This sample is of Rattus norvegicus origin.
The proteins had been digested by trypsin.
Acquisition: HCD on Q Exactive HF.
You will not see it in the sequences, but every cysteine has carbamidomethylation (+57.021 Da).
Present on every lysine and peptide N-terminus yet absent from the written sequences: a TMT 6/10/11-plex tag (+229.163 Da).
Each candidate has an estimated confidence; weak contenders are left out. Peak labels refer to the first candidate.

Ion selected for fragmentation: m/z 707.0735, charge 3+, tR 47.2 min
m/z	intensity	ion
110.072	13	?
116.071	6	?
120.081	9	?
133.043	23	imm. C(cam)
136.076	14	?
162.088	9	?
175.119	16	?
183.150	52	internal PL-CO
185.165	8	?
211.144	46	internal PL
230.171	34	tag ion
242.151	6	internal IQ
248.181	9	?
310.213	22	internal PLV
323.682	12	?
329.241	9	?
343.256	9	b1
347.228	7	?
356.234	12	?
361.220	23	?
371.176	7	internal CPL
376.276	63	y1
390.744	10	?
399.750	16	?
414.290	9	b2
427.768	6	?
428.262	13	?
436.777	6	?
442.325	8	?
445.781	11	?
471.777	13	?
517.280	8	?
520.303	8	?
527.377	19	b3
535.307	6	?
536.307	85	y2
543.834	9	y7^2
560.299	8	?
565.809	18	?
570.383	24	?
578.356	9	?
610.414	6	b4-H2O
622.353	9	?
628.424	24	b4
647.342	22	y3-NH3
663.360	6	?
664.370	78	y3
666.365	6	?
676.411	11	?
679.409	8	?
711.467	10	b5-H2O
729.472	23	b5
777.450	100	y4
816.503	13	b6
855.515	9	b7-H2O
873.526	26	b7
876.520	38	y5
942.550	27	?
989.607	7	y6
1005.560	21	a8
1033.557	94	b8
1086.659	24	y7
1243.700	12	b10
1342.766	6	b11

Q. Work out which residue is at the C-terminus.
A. That is lysine (K).

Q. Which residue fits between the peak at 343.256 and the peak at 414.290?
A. A residue mass of 71.037, that of alanine (A), matches the observed gap of 71.034.

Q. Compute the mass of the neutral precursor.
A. The calculation (m/z − 1.00728) × 3 returns 2118.199 Da.

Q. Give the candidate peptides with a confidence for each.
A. LALTTSGCPLVIQCK 0.99

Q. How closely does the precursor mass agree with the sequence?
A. With a calculated m/z of 707.0722, the error comes to +1.9 ppm.

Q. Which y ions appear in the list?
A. y1, y2, y3, y4, y5, y6 and y7.

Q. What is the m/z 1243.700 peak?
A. m/z 1243.700 is b10: the first 10 residues (LALTTSGCPL), charge 1+.